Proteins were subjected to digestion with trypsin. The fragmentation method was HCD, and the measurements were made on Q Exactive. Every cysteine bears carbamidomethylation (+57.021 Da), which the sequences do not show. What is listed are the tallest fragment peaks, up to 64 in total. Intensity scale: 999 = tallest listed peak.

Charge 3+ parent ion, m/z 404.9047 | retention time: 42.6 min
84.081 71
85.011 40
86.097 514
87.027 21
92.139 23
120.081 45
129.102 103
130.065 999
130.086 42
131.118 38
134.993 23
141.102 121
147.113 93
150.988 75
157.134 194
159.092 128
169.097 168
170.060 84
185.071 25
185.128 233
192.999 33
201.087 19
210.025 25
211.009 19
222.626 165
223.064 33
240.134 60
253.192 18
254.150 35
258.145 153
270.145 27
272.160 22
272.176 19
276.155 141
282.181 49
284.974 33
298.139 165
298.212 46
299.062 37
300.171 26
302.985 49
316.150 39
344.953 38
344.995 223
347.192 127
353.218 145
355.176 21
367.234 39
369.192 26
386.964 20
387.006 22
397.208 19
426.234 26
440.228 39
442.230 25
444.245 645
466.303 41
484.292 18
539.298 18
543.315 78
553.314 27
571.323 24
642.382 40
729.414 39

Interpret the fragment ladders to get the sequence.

Converting the precursor at m/z 404.9047 (3+) to neutral mass gives 1211.692 Da.

The y series goes from the C-terminus, and its starting value is water plus a proton (19.018):
y1 147.113: +128.095 = K
y2 276.155: +129.042 = E
y3 347.192: +71.037 = A
y4 444.245: +97.053 = P
y5 543.315: +99.070 = V
y6 642.382: +99.067 = V
y7 729.414: +87.032 = S
The last y ion falls 483.29 short of MH+, which corresponds to residues not identified by this step

b-ion series, N-terminus onward, starting at 1.007 (a proton):
b2 185.128: +184.121 = a mass that would fit A + L/I
b3 298.212: +113.084 = L/I
b4 484.292: +186.080 = W
b5 571.323: +87.031 = S

Putting the steps together: [184.121 Da]LWSVVPAEK. This is not a full sequence. Any L could be I.

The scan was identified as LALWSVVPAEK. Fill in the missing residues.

The gap of 184.121 is LA, calculated 184.121.
Its calculated mass is 1211.691 Da, and the precursor gives 1211.692.

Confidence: 99%
Annotated peaks: 84.081 [immonium K-NH3]; 86.097 [immonium L/I]; 129.102 [y(1)-H2O]; 130.086 [y(1)-NH3]; 141.102 [internal PA-CO]; 147.113 [y(1)]; 157.134 [a(2)]; 159.092 [immonium W]; 169.097 [internal PA]; 185.128 [b(2)]; 201.087 [internal AE]; 222.626 [y(4)(2+)]; 258.145 [y(2)-H2O]; 272.160 [y(5)(2+)]; 272.176 [internal LW-CO]; 276.155 [y(2)]; 298.139 [internal PAE]; 298.212 [b(3)]; 300.171 [internal LW]; 347.192 [y(3)]; 367.234 [internal VVPA]; 397.208 [internal VPAE]; 426.234 [y(4)-H2O]; 444.245 [y(4)]; 484.292 [b(4)]; 543.315 [y(5)]; 553.314 [b(5)-H2O]; 571.323 [b(5)]; 642.382 [y(6)]; 729.414 [y(7)]